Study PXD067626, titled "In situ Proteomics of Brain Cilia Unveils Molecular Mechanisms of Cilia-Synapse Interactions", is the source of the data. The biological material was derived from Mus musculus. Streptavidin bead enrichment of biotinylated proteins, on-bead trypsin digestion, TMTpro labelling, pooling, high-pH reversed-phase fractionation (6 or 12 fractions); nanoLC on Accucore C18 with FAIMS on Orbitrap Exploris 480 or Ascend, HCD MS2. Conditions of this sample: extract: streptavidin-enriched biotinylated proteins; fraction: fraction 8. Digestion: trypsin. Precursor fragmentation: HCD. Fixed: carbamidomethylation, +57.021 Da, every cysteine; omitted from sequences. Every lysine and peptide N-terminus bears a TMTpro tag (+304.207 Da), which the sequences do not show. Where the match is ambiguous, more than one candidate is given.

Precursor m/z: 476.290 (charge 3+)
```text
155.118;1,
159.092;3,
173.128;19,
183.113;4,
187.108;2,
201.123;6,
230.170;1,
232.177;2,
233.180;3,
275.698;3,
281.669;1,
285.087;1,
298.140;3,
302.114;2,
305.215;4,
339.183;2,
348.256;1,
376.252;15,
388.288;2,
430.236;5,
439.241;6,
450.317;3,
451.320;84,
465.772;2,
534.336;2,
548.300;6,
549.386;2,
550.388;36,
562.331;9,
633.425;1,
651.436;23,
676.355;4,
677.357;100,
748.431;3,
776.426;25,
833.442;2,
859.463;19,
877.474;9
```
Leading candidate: AWDVTVK
Probability correct: 99%
Next best: none
PTMs: only the fixed ones
Monoisotopic mass: 1425.8477 Da
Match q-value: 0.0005
Protein's organism: Mus musculus
Neutral mass: 1425.848 Da
Peak assignments:
```text
155.118;1 "unassigned",
159.092;3 "immonium W",
173.128;19 "int VT-CO",
183.113;4 "int VT-H2O",
187.108;2 "unassigned",
201.123;6 "int VT",
230.170;1 "unassigned",
232.177;2 "unassigned",
233.180;3 "unassigned",
275.698;3 "y2++",
281.669;1 "unassigned",
285.087;1 "unassigned",
298.140;3 "unassigned",
302.114;2 "int WD",
305.215;4 "whole tag",
339.183;2 "unassigned",
348.256;1 "a1+",
376.252;15 "b1+",
388.288;2 "unassigned",
430.236;5 "unassigned",
439.241;6 "unassigned",
450.317;3 "unassigned",
451.320;84 "y1+",
465.772;2 "unassigned",
534.336;2 "a2+",
548.300;6 "unassigned",
549.386;2 "unassigned",
550.388;36 "y2+",
562.331;9 "b2+",
633.425;1 "y3-H2O+",
651.436;23 "y3+",
676.355;4 "unassigned",
677.357;100 "b3+",
748.431;3 "a4+",
776.426;25 "b4+",
833.442;2 "unassigned",
859.463;19 "b5-H2O+",
877.474;9 "b5+"
```